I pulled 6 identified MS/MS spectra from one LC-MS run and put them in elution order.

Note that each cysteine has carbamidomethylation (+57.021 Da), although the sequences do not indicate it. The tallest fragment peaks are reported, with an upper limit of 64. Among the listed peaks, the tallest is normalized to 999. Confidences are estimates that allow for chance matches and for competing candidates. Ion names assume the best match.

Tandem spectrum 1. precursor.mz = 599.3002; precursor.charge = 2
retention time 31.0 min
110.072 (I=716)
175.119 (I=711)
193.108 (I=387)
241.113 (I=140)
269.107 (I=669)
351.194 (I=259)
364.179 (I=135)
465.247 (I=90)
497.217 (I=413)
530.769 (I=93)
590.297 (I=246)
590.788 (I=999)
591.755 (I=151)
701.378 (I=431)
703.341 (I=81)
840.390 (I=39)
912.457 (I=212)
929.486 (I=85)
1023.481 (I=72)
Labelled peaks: 110.072 -> immonium H, 175.119 -> y1+, 241.113 -> a2+, 269.107 -> b2+, 351.194 -> y6++, 364.179 -> b3-H2O+, 465.247 -> y8++, 497.217 -> b4+, 530.769 -> y9++, 590.297 -> prec-H2O++, 590.788 -> prec-NH3++, 701.378 -> y6+, 912.457 -> y8-NH3+, 929.486 -> y8+, 1023.481 -> b9+
Proposed sequence: HMLDNAQGRR, probability 90%

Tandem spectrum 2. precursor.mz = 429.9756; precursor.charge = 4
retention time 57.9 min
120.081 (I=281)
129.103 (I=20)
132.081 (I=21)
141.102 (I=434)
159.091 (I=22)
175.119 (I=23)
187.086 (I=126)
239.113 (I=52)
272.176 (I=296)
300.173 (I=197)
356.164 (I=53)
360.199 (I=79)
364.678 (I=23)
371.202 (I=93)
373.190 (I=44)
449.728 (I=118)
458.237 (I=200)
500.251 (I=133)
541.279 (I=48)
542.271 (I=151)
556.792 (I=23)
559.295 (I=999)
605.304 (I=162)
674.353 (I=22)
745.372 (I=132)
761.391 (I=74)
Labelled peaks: 120.081 -> b2-NH3++, 129.103 -> y1-H2O+, 371.202 -> b3+, 449.728 -> y8++, 458.237 -> b4+, 500.251 -> y9++, 556.792 -> y10++, 605.304 -> b5+, 674.353 -> y6+, 761.391 -> y7+
Proposed sequence: RVDSFLTHSAEGNRK, probability 99%

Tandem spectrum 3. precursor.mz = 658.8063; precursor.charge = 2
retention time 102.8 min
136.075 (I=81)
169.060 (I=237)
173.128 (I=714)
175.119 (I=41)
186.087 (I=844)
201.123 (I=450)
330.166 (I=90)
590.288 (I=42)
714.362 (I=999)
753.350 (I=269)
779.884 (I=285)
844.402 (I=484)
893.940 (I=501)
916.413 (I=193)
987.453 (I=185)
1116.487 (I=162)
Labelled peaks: 136.075 -> immonium Y, 173.128 -> a2+, 175.119 -> y1+, 201.123 -> b2+, 330.166 -> b3+, 590.288 -> y5+, 753.350 -> y6+, 916.413 -> y7+, 987.453 -> y8+, 1116.487 -> y9+
Proposed sequence: SLEAYYQETGR, probability 99%

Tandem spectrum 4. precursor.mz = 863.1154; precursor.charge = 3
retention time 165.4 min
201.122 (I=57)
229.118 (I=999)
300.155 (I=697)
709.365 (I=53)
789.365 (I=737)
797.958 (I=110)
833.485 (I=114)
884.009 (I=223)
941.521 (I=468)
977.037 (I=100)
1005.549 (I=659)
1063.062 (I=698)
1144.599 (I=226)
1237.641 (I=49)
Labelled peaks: 201.122 -> a2+, 229.118 -> b2+, 300.155 -> b3+, 797.958 -> y15++, 833.485 -> y16++, 884.009 -> y17++, 941.521 -> y18++, 977.037 -> y19++, 1005.549 -> y20++, 1063.062 -> y21++, 1144.599 -> y22++
Proposed sequence: IDAYDGADTATALNAVVVRNPEALK, probability 90%

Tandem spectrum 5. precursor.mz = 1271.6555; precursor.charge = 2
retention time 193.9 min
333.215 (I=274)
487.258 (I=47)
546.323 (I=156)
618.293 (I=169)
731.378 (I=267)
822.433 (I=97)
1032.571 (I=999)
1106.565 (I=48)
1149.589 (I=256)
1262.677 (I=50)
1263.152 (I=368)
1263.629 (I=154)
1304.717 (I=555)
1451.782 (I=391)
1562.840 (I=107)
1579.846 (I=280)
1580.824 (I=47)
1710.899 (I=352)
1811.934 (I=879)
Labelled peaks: 333.215 -> y3+, 487.258 -> int PLFE, 546.323 -> y5+, 618.293 -> b6+, 731.378 -> b7+, 822.433 -> y7+, 1032.571 -> y9+, 1149.589 -> y21++, 1263.152 -> prec-NH3++, 1304.717 -> y12+, 1451.782 -> y13+, 1562.840 -> y14-NH3+, 1579.846 -> y14+, 1710.899 -> y15+, 1811.934 -> y16+
Proposed sequence: MISTANITMQFGSKPLFENVSVK, probability 99%

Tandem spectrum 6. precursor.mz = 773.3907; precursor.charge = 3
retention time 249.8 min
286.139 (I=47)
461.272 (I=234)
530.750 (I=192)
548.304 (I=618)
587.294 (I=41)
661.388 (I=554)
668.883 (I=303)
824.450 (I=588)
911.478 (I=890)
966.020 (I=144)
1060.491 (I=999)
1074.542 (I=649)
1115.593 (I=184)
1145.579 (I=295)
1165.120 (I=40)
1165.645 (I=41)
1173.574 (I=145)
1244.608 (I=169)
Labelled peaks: 286.139 -> b3+, 461.272 -> y4+, 530.750 -> b10++, 548.304 -> y5+, 587.294 -> b11++, 661.388 -> y6+, 824.450 -> y7+, 911.478 -> y8+, 1060.491 -> b10+, 1074.542 -> y9+, 1145.579 -> y10+, 1173.574 -> b11+, 1244.608 -> b12+
Proposed sequence: LGDVMKESAEIAYSYISSNLK, probability 90%

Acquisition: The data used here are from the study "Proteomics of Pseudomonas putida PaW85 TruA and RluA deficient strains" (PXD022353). Source species: Pseudomonas putida KT2440. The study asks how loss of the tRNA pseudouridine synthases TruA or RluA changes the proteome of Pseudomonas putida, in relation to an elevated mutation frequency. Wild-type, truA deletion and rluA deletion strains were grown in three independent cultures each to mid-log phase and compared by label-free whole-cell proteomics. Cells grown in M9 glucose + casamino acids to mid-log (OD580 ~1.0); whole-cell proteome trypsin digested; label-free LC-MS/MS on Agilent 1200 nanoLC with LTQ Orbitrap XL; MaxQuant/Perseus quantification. Conditions of this sample: strain: PaW85 (KT2440 isogenic); material: whole cells; genotype: wild type; medium: M9 glucose + casamino acids; time: mid-log phase. Proteolytic enzyme: trypsin. Mass spectrometer: LTQ Orbitrap XL.